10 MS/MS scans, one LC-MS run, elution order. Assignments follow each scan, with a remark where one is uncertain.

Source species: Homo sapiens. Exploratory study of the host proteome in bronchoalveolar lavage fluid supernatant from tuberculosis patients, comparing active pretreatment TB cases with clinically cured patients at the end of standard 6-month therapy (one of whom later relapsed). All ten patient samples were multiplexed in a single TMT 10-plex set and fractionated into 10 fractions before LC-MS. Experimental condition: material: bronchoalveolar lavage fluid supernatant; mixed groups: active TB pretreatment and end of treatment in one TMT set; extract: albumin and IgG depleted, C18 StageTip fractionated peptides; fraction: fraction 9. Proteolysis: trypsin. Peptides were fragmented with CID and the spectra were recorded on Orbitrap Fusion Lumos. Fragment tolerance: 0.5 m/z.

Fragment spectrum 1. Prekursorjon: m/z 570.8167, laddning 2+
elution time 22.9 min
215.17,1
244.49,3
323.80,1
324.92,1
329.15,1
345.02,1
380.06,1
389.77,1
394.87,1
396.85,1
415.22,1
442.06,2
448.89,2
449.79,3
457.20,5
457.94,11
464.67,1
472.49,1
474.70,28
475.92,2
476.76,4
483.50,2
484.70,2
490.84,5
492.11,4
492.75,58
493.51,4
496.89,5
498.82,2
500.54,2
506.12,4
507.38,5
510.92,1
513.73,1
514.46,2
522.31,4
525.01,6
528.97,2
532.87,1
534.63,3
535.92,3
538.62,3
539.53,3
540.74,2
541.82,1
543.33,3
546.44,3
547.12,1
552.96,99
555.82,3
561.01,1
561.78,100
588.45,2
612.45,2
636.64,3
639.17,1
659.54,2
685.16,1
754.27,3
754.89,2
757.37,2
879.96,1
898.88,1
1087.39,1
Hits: no peptide assigned

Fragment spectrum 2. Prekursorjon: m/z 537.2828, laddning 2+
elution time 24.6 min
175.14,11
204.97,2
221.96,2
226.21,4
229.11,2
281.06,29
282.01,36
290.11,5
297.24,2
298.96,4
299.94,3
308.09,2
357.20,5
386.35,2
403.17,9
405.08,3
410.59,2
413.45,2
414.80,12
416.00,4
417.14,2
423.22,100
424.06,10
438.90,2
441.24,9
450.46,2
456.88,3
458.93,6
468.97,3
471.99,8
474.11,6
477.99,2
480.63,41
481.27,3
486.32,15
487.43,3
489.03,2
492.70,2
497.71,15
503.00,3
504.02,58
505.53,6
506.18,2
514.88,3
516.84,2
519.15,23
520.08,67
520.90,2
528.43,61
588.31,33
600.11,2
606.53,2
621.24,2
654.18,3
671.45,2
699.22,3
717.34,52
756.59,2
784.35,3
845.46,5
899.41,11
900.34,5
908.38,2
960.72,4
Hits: no reliable match

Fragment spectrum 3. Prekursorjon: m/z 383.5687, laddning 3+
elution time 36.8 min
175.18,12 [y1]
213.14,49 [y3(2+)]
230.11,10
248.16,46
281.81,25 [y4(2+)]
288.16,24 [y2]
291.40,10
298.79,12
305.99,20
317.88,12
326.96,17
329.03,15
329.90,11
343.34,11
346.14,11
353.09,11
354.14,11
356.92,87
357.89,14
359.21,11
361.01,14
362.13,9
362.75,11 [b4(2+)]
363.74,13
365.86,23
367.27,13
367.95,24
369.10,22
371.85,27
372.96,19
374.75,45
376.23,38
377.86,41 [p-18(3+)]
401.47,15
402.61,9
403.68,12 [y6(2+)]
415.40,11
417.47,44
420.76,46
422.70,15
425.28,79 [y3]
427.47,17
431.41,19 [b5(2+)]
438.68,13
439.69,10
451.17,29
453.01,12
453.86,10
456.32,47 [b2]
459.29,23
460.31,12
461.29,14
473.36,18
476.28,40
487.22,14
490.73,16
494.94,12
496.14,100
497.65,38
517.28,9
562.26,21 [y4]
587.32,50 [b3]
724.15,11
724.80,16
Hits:
* [TMT6plex]-LLMHHIR, 0.75
* other, 0.25

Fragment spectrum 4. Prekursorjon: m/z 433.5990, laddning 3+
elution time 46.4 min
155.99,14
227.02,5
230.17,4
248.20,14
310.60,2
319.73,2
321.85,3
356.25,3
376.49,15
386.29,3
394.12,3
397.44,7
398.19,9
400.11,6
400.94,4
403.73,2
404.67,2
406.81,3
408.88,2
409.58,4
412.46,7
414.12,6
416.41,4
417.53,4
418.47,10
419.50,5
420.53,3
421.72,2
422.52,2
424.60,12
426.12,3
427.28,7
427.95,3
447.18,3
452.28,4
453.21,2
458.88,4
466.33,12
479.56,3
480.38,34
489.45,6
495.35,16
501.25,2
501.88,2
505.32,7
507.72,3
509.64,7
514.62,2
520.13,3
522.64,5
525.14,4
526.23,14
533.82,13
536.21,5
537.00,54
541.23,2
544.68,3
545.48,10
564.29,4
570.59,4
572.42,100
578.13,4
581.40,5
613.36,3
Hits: not identified

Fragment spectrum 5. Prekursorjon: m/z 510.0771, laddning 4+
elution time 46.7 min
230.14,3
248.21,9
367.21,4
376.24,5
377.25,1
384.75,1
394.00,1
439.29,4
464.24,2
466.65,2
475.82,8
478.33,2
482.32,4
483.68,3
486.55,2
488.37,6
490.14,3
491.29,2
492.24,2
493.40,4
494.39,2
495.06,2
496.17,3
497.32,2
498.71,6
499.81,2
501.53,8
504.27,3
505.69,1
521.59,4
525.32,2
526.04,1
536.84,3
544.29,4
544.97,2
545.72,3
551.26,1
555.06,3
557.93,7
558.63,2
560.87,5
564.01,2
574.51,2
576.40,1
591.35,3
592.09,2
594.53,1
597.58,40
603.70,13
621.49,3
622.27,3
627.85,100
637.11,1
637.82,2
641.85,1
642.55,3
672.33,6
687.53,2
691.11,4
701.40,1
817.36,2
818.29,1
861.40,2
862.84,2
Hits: none found

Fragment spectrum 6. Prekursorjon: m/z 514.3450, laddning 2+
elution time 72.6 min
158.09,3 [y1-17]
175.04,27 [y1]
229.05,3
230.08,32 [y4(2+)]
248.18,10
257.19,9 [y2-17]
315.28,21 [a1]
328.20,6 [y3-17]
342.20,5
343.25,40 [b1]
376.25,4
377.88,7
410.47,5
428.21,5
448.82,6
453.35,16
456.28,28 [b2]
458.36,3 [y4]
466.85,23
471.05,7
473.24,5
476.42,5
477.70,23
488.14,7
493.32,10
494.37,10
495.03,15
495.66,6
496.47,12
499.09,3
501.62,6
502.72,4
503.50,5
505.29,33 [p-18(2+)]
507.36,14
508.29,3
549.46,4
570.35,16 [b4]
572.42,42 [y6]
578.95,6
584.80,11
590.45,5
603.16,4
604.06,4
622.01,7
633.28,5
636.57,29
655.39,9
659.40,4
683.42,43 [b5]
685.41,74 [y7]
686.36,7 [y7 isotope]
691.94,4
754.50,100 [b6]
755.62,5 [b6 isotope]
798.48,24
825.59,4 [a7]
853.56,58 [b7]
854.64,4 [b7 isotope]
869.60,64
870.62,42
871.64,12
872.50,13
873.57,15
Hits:
* [TMT6plex]-LLGGLAVR, 0.80
* other, 0.20

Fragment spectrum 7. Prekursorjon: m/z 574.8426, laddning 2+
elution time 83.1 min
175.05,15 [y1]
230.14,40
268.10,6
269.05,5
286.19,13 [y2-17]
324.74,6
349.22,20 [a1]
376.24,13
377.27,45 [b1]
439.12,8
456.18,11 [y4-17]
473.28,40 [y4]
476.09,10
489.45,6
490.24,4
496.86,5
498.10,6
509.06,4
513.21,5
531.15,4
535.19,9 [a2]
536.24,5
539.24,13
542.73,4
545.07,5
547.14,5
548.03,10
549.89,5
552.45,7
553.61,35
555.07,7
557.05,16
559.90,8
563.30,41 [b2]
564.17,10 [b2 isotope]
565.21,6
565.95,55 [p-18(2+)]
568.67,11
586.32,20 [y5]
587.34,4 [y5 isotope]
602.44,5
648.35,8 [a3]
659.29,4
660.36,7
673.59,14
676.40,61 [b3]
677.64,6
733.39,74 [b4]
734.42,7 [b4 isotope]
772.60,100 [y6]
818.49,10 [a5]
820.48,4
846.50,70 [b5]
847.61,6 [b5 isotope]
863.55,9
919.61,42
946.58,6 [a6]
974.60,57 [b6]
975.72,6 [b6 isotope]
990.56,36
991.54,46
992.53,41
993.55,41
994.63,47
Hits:
* [TMT6plex]-FWIGLQR, 0.99
Elemental formula: C53[13C]4H86N13[15N]O11
Precursor mass error: +0.1 ppm
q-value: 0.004
Protein match: Complement component C1q receptor (CD93, Q9NPY3)
Residues whose order the peaks leave open: none

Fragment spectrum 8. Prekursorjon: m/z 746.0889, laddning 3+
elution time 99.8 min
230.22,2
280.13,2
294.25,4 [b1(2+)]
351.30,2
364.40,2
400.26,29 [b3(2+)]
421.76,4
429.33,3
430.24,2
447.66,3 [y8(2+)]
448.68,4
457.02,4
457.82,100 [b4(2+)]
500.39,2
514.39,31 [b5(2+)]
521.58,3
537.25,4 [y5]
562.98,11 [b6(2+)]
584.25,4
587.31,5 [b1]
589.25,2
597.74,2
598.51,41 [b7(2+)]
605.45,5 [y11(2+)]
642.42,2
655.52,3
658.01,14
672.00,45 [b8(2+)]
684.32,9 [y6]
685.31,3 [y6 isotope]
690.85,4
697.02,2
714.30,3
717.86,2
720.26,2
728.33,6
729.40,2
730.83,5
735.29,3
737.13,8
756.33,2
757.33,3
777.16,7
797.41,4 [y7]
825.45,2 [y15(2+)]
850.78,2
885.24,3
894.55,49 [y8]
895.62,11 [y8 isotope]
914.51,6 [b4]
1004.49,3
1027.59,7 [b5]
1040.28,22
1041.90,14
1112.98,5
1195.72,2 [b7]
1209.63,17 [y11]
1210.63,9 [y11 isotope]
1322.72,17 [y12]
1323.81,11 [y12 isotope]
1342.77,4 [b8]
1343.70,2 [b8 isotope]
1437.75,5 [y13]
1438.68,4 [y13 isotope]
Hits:
* [TMT6plex]-K[TMT6plex]PDDLPAFPLFSAFGR, 0.99
Elemental formula: C101[13C]8H164N22[15N]2O26
Precursor mass error: -0.4 ppm
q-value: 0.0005
Protein match: Choline transporter-like protein 2 (SLC44A2, Q8IWA5)
Residues whose order the peaks leave open: P2-D3, S12-R16

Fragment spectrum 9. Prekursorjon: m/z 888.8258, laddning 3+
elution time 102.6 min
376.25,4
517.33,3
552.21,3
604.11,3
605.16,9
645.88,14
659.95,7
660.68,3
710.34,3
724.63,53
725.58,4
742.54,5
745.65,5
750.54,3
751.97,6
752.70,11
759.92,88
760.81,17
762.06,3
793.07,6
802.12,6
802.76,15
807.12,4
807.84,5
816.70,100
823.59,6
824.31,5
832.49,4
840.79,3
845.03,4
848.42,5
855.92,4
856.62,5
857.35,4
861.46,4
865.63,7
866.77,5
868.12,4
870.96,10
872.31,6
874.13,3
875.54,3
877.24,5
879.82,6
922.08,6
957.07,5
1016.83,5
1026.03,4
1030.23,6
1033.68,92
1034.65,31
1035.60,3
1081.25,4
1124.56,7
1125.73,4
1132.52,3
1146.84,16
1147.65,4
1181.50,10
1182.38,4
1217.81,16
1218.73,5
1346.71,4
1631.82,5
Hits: unknown

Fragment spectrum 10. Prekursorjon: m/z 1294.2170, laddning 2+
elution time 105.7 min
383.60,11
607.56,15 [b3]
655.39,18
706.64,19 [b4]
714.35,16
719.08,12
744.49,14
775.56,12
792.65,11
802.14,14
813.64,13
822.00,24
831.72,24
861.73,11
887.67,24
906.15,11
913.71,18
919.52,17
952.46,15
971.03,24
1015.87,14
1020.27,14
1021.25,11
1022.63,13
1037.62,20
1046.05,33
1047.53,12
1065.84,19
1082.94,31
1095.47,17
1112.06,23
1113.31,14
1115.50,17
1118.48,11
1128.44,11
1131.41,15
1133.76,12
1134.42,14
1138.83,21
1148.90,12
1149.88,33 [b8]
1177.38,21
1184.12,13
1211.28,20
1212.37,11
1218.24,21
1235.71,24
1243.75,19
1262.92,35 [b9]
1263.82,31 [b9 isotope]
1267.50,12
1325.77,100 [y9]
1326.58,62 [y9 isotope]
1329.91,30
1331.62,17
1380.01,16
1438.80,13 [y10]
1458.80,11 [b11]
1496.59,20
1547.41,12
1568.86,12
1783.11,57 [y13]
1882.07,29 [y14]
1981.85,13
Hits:
* [TMT6plex]-DVYVVTDQIPVFVTMFQK[TMT6plex], 0.90
Elemental formula: C116[13C]8H193N23[15N]2O32S
Precursor mass error: +0.8 ppm
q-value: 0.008
Protein match: Transmembrane glycoprotein NMB (GPNMB, Q14956)
Residues whose order the peaks leave open: D1-Y3, T6-Q8, P10-V11, F12-K18